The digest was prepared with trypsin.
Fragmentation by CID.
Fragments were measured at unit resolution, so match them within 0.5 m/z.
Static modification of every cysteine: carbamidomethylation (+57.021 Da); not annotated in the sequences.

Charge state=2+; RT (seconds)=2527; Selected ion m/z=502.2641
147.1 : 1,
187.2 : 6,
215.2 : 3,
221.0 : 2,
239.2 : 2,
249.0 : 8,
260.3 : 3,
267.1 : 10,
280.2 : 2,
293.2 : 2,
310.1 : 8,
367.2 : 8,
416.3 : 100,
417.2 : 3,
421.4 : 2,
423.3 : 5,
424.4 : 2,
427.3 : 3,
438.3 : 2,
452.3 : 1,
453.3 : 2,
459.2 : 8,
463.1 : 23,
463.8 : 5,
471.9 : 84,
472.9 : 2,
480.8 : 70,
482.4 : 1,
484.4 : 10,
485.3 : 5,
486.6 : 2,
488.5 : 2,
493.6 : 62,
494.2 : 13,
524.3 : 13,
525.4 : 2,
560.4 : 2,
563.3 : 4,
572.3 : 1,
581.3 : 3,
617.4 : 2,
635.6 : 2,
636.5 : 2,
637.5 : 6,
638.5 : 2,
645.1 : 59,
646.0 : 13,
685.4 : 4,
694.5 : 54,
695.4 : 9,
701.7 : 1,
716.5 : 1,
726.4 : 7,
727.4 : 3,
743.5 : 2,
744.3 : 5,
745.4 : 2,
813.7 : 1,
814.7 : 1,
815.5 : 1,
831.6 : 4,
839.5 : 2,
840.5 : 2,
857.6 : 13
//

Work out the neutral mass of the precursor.
It comes to 1002.514 Da, via (m/z − 1.00728) × 2.

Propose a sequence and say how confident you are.
- (carb)-EHGITYIK (85%)

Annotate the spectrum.
416.3 y7 2+ | 493.6 precursor-H2O 2+ | 694.5 y6 | 524.3 y4 | 494.2 precursor-NH3 2+ | 857.6 b7 | 695.4 y6 M+1 | 367.2 b3 | 310.1 b2 | 726.4 b6-H2O | 637.5 y5 | 423.3 y3 | 744.3 b6 | 831.6 y7 | 563.3 b5-H2O | 260.3 y2 | 727.4 b6-H2O M+1 | 581.3 b5 | 840.5 b7-NH3 | 638.5 y5 M+1 | 745.4 b6 M+1 | 424.4 y3 M+1 | 525.4 y4 M+1

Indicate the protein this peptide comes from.
Surfactin synthase subunit 2 (srfAB, Q04747), residues 1726 to 1733.

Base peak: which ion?
m/z 416.3, ion y7 2+, the last 7 residues (HGITYIK), charge 2+.

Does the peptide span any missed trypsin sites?
None.

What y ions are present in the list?
y2, y3, y4, y5, y6 and y7.